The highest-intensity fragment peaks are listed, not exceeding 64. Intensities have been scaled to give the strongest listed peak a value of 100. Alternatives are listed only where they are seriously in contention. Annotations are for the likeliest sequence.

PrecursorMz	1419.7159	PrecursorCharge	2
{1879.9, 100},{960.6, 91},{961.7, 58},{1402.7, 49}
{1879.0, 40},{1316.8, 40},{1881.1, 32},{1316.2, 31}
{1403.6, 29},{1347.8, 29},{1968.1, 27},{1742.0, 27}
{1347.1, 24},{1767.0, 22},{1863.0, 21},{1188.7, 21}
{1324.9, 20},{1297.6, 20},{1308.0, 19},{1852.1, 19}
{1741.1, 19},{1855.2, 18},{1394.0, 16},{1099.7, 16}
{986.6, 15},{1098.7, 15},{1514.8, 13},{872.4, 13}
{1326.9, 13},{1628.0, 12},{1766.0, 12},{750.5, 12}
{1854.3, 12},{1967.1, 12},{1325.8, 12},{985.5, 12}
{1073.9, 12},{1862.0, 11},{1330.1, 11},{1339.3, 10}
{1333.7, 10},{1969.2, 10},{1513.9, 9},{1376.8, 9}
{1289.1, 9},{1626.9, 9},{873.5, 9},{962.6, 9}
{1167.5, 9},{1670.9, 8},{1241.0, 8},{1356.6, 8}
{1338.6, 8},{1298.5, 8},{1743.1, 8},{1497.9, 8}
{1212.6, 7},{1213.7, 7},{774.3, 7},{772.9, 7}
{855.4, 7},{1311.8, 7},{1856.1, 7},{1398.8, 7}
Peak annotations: {"750.5": "y6", "960.6": "y8 +PL", "1073.9": "y9 +I", "1324.9": "y11 +HN", "1626.9": "y14 +NTS", "1741.1": "y15 +N", "1854.3": "y16 +L", "1967.1": "y17 +L", "872.4": "b8", "985.5": "b9 +L", "1098.7": "b10 +L", "1212.6": "b11 +N", "1326.9": "b12 +N", "1514.8": "b14 +TS", "1766.0": "b16 +HN", "1879.0": "b17 +I", "855.4": "b8-NH3", "1497.9": "b14-NH3", "1862.0": "b17-NH3", "873.5": "b8 13C", "961.7": "y8 13C", "1325.8": "y11 13C"}
Best candidate: AHGNETYVLLNNTSHNIPLGWFNVK (confident, 99%)
Modifications: none | Elemental formula: C129H192N36O37 | Monoisotopic mass: 2837.4249 Da | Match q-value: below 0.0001 | Precursor neutral mass: 2837.417 Da

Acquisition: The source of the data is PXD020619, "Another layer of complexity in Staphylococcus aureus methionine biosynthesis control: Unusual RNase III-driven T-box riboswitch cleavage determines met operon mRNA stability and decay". Taxonomy: Staphylococcus aureus subsp. aureus str. Newman. Experimental condition: strain: Newman; material: cells; medium: chemically defined medium without methionine; treatment: methionine addition after methionine deprivation; dose: 10 mM methionine; time: 240 min after methionine addition; method: Orbitrap Elite, label-free. The digest was prepared with trypsin. These are CID spectra. Low-resolution MS/MS; allow 0.5 m/z on fragment masses.